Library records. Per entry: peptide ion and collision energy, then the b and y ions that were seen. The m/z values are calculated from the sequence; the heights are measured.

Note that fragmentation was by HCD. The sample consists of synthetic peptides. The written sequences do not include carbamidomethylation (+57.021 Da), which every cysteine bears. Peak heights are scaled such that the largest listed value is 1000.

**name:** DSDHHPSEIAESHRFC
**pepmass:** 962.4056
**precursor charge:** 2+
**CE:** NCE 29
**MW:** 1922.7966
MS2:
  (179.0485 m/z, 4) y1
  (455.1521 m/z, 288) b4
  (482.2180 m/z, 23) y3
  (592.2110 m/z, 471) b5
  (619.2769 m/z, 29) y4
  (666.8037 m/z, 46) y11²⁺
  (689.2638 m/z, 19) b6
  (706.3090 m/z, 82) y5
  (735.3331 m/z, 161) y12²⁺
  (776.2958 m/z, 10) b7
  (799.8508 m/z, 56) b14²⁺
  (803.8626 m/z, 260) y13²⁺
  (835.3516 m/z, 31) y6
  (861.3761 m/z, 21) y14²⁺
  (873.3849 m/z, 52) b15²⁺
  (904.8921 m/z, 143) y15²⁺
  (906.3887 m/z, 80) y7
  (1018.4225 m/z, 24) b9
  (1019.4727 m/z, 74) y8
  (1089.4596 m/z, 15) b10
  (1148.5153 m/z, 21) y9
  (1218.5022 m/z, 27) b11
  (1235.5474 m/z, 49) y10
  (1305.5342 m/z, 6) b12
  (1332.6001 m/z, 1000) y11
  (1442.5931 m/z, 5) b13
  (1469.6591 m/z, 92) y12

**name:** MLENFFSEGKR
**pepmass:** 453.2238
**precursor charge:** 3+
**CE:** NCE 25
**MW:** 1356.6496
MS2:
  (175.1190 m/z, 51) y1
  (180.6213 m/z, 12) y3²⁺
  (245.1318 m/z, 181) b2
  (288.6586 m/z, 40) y5²⁺
  (303.2139 m/z, 10) y2
  (360.2354 m/z, 94) y3
  (362.1928 m/z, 58) y6²⁺
  (374.1744 m/z, 20) b3
  (435.7271 m/z, 104) y7²⁺
  (488.2173 m/z, 25) b4
  (489.2780 m/z, 76) y4
  (492.7485 m/z, 280) y8²⁺
  (557.2698 m/z, 1000) y9²⁺
  (576.3100 m/z, 354) y5
  (613.8118 m/z, 881) y10²⁺
  (635.2858 m/z, 41) b5
  (723.3784 m/z, 187) y6
  (782.3542 m/z, 3) b6
  (870.4468 m/z, 87) y7
  (984.4897 m/z, 58) y8
  (1113.5323 m/z, 8) y9

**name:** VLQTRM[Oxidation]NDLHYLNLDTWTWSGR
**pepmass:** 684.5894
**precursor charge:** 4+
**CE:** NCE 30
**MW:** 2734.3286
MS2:
  (175.1190 m/z, 164) y1
  (213.1598 m/z, 60) b2
  (232.1404 m/z, 59) y2
  (303.6534 m/z, 63) y5²⁺
  (319.1725 m/z, 286) y3
  (505.2518 m/z, 739) y4
  (606.2994 m/z, 1000) y5
  (612.8113 m/z, 199) b10²⁺
  (694.3430 m/z, 191) b11²⁺
  (750.8850 m/z, 177) b12²⁺
  (792.3787 m/z, 308) y6
  (807.9065 m/z, 441) b13²⁺
  (864.4485 m/z, 182) b14²⁺
  (893.4265 m/z, 118) y7
  (921.9620 m/z, 326) b15²⁺
  (972.4858 m/z, 205) b16²⁺
  (974.4724 m/z, 118) b8

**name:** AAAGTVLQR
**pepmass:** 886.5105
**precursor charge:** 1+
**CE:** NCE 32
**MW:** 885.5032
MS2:
  (175.1190 m/z, 1000) y1
  (271.1401 m/z, 58) b4
  (303.1775 m/z, 199) y2
  (372.1878 m/z, 300) b5
  (416.2616 m/z, 161) y3
  (471.2562 m/z, 428) b6
  (515.3300 m/z, 107) y4
  (584.3402 m/z, 183) b7
  (673.3992 m/z, 67) y6
  (744.4363 m/z, 77) y7

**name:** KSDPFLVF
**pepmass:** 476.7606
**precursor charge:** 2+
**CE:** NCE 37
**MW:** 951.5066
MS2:
  (166.0863 m/z, 1000) y1
  (216.1343 m/z, 24) b2
  (265.1547 m/z, 175) y2
  (288.1448 m/z, 3) b5²⁺
  (331.1612 m/z, 376) b3
  (428.2140 m/z, 112) b4
  (525.3071 m/z, 6) y4
  (575.2824 m/z, 554) b5
  (688.3665 m/z, 443) b6
  (787.4349 m/z, 53) b7

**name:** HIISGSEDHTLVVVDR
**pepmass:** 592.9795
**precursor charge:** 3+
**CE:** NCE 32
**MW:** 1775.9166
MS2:
  (175.1190 m/z, 456) y1
  (251.1503 m/z, 1000) b2
  (290.1459 m/z, 76) y2
  (364.2343 m/z, 151) b3
  (389.2143 m/z, 143) y3
  (451.2664 m/z, 44) b4
  (469.7745 m/z, 115) y8²⁺
  (488.2827 m/z, 346) y4
  (488.7278 m/z, 160) b9²⁺
  (508.2878 m/z, 19) b5
  (527.2880 m/z, 64) y9²⁺
  (539.2516 m/z, 198) b10²⁺
  (587.3511 m/z, 480) y5
  (591.8093 m/z, 31) y10²⁺
  (595.3198 m/z, 27) b6
  (595.7936 m/z, 68) b11²⁺
  (635.3253 m/z, 65) y11²⁺
  (645.3279 m/z, 85) b12²⁺
  (663.8361 m/z, 163) y12²⁺
  (694.8621 m/z, 20) b13²⁺
  (700.4352 m/z, 581) y6
  (707.3521 m/z, 609) y13²⁺
  (724.3624 m/z, 42) b7
  (763.8941 m/z, 866) y14²⁺
  (801.4828 m/z, 547) y7
  (820.4361 m/z, 172) y15²⁺
  (839.3893 m/z, 288) b8
  (938.5418 m/z, 113) y8
  (976.4483 m/z, 13) b9
  (1053.5687 m/z, 96) y9
  (1182.6113 m/z, 28) y10
  (1269.6433 m/z, 10) y11
  (1326.6648 m/z, 30) y12
  (1413.6969 m/z, 57) y13

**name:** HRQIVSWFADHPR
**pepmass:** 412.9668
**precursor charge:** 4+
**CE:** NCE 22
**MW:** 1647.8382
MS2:
  (147.5873 m/z, 38) b2²⁺
  (175.1190 m/z, 79) y1
  (205.1190 m/z, 617) y3²⁺
  (211.6166 m/z, 123) b3²⁺
  (262.6324 m/z, 70) y4²⁺
  (268.1586 m/z, 496) b4²⁺
  (272.1717 m/z, 1000) y2
  (294.1673 m/z, 51) b2
  (298.1510 m/z, 161) y5²⁺
  (317.6928 m/z, 796) b5²⁺
  (361.2088 m/z, 166) b6²⁺
  (371.6852 m/z, 287) y6²⁺
  (372.1858 m/z, 62) y9³⁺
  (409.2306 m/z, 687) y3
  (454.2485 m/z, 636) b7²⁺
  (459.8985 m/z, 238) b11³⁺
  (464.7249 m/z, 211) y7²⁺
  (508.2408 m/z, 875) y8²⁺
  (524.2576 m/z, 740) y4
  (527.7827 m/z, 699) b8²⁺
  (535.3099 m/z, 328) b4
  (557.7751 m/z, 171) y9²⁺
  (563.3013 m/z, 278) b9²⁺
  (595.2947 m/z, 725) y5
  (620.8147 m/z, 896) b10²⁺
  (634.3784 m/z, 190) b5
  (721.4104 m/z, 190) b6
  (742.3631 m/z, 391) y6
  (907.4897 m/z, 54) b7

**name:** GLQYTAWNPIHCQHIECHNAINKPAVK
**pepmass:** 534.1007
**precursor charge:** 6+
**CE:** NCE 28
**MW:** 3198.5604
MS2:
  (147.1128 m/z, 575) y1
  (171.1128 m/z, 752) b2
  (207.6392 m/z, 198) y4²⁺
  (246.1812 m/z, 171) y2
  (299.1714 m/z, 389) b3
  (317.2183 m/z, 70) y3
  (414.2711 m/z, 602) y4
  (420.7687 m/z, 70) y8²⁺
  (477.7902 m/z, 168) y9²⁺
  (542.3661 m/z, 68) y5
  (563.2824 m/z, 316) b5
  (607.2947 m/z, 80) b15³⁺
  (626.3350 m/z, 233) y11²⁺
  (634.3195 m/z, 203) b6
  (640.3173 m/z, 237) y16³⁺
  (650.3090 m/z, 98) b16³⁺
  (656.4090 m/z, 537) y6
  (686.0037 m/z, 903) y17³⁺
  (690.8563 m/z, 246) y12²⁺
  (723.6983 m/z, 130) y18³⁺
  (747.3983 m/z, 88) y13²⁺
  (749.3388 m/z, 157) b18³⁺
  (756.0493 m/z, 1000) y19³⁺
  (769.4930 m/z, 298) y7
  (794.0635 m/z, 261) y20³⁺
  (815.9277 m/z, 95) y14²⁺
  (840.5302 m/z, 187) y8
  (959.9724 m/z, 76) y16²⁺
  (1028.5018 m/z, 84) y17²⁺

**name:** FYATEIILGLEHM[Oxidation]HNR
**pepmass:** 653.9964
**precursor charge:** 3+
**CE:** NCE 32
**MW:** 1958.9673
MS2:
  (175.1190 m/z, 171) y1
  (289.1619 m/z, 87) y2
  (311.1390 m/z, 829) b2
  (355.6612 m/z, 36) y5²⁺
  (382.1761 m/z, 161) b3
  (420.1825 m/z, 42) y6²⁺
  (426.2208 m/z, 166) y3
  (505.2353 m/z, 258) y8²⁺
  (561.7773 m/z, 397) y9²⁺
  (573.2562 m/z, 122) y4
  (612.2664 m/z, 24) b5
  (618.3193 m/z, 387) y10²⁺
  (674.8613 m/z, 329) y11²⁺
  (710.3151 m/z, 238) y5
  (739.3826 m/z, 203) y12²⁺
  (789.9065 m/z, 450) y13²⁺
  (825.4250 m/z, 1000) y14²⁺
  (906.9567 m/z, 182) y15²⁺
  (952.4418 m/z, 120) y7
  (1009.4632 m/z, 566) y8
  (1122.5472 m/z, 372) y9
  (1235.6313 m/z, 177) y10
  (1348.7155 m/z, 41) y11

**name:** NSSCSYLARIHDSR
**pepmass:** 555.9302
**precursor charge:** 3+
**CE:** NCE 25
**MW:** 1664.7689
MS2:
  (175.1190 m/z, 12) y1
  (202.0822 m/z, 287) b2
  (257.6221 m/z, 4) y4²⁺
  (262.1510 m/z, 302) y2
  (289.1143 m/z, 23) b3
  (314.1641 m/z, 4) y5²⁺
  (377.1779 m/z, 14) y3
  (392.2146 m/z, 16) y6²⁺
  (427.7332 m/z, 53) y7²⁺
  (449.1449 m/z, 6) b4
  (484.2752 m/z, 58) y8²⁺
  (514.2368 m/z, 19) y4
  (520.2349 m/z, 11) b9²⁺
  (536.1769 m/z, 6) b5
  (565.8069 m/z, 100) y9²⁺
  (609.3229 m/z, 285) y10²⁺
  (627.3209 m/z, 6) y5
  (645.3064 m/z, 8) b11²⁺
  (689.3383 m/z, 418) y11²⁺
  (702.8199 m/z, 86) b12²⁺
  (732.8542 m/z, 1000) y12²⁺
  (776.3702 m/z, 219) y13²⁺

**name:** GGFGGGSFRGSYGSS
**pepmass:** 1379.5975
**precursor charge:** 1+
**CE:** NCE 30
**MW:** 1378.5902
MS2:
  (713.3213 m/z, 106) y7
  (823.3846 m/z, 1000) b9
  (860.3897 m/z, 216) y8
  (967.4380 m/z, 129) b11
  (1061.4647 m/z, 162) y11
  (1130.5013 m/z, 115) b12
  (1274.5549 m/z, 336) b14

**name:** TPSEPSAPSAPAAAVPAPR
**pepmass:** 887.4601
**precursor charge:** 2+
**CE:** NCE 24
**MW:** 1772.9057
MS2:
  (175.1190 m/z, 70) y1
  (199.1077 m/z, 70) b2
  (286.1397 m/z, 55) b3
  (415.1823 m/z, 646) b4
  (440.2616 m/z, 353) y4
  (552.8116 m/z, 68) y12²⁺
  (599.2672 m/z, 72) b6
  (670.3043 m/z, 458) b7
  (680.3726 m/z, 542) y15²⁺
  (767.3570 m/z, 82) b8
  (836.9363 m/z, 61) y18²⁺
  (849.4941 m/z, 232) y9
  (925.4261 m/z, 83) b10
  (1104.6160 m/z, 1000) y12
  (1334.6587 m/z, 103) b15
  (1359.7379 m/z, 541) y15

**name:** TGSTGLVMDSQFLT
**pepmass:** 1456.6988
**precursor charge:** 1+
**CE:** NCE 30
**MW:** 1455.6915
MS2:
  (159.0764 m/z, 71) b2
  (246.1084 m/z, 60) b3
  (404.1776 m/z, 154) b5
  (517.2617 m/z, 792) b6
  (616.3301 m/z, 1000) b7
  (747.3705 m/z, 361) b8
  (841.3760 m/z, 58) y7
  (862.3975 m/z, 420) b9
  (949.4295 m/z, 191) b10
  (1077.4882 m/z, 227) b11
  (1224.5565 m/z, 238) b12

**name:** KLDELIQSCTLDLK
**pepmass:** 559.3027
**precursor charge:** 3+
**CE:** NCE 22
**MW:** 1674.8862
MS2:
  (147.1128 m/z, 45) y1
  (242.1863 m/z, 21) b2
  (260.1969 m/z, 167) y2
  (295.1814 m/z, 8) y5²⁺
  (300.1736 m/z, 23) b5²⁺
  (356.7156 m/z, 184) b6²⁺
  (357.2133 m/z, 63) b3
  (375.2238 m/z, 61) y3
  (418.7128 m/z, 149) y7²⁺
  (420.7449 m/z, 174) b7²⁺
  (464.2609 m/z, 85) b8²⁺
  (482.7420 m/z, 276) y8²⁺
  (486.2558 m/z, 68) b4
  (488.3079 m/z, 89) y4
  (539.2841 m/z, 48) y9²⁺
  (544.2762 m/z, 7) b9²⁺
  (589.3555 m/z, 232) y5
  (594.8001 m/z, 18) b10²⁺
  (595.8261 m/z, 7) y10²⁺
  (599.3399 m/z, 1000) b5
  (651.3421 m/z, 6) b11²⁺
  (660.3474 m/z, 5) y11²⁺
  (708.8556 m/z, 32) b12²⁺
  (712.4240 m/z, 699) b6
  (749.3862 m/z, 223) y6
  (765.3976 m/z, 14) b13²⁺
  (836.4182 m/z, 816) y7
  (840.4825 m/z, 156) b7
  (927.5146 m/z, 37) b8
  (964.4768 m/z, 286) y8
  (1087.5452 m/z, 8) b9